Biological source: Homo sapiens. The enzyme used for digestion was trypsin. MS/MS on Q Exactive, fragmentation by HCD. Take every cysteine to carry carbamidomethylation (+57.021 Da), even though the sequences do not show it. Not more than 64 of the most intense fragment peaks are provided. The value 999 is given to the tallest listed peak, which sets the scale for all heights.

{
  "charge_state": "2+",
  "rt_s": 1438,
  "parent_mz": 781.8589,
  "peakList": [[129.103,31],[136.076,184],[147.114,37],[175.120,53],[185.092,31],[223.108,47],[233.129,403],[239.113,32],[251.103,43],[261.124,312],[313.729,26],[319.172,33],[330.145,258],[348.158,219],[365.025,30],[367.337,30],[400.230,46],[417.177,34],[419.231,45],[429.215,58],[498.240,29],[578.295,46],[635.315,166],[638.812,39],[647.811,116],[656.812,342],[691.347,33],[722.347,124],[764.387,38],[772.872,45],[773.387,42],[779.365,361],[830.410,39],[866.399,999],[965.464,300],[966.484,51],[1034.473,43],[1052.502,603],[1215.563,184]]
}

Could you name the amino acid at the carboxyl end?
R, that is, arginine.

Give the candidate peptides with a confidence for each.
1. YSPYSVSGSGSTAGSR, probability 0.99

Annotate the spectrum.
136.076: imm Y; 175.120: y1; 185.092: internal SP; 223.108: a2; 233.129: internal PY-CO; 251.103: b2; 261.124: internal PY; 319.172: y3; 330.145: b3-H2O; 348.158: b3; 578.295: y6; 635.315: y7; 647.811: y14-H2O(2+); 656.812: y14(2+); 722.347: y8; 779.365: y9; 866.399: y10; 965.464: y11; 1034.473: y12-H2O; 1052.502: y12; 1215.563: y13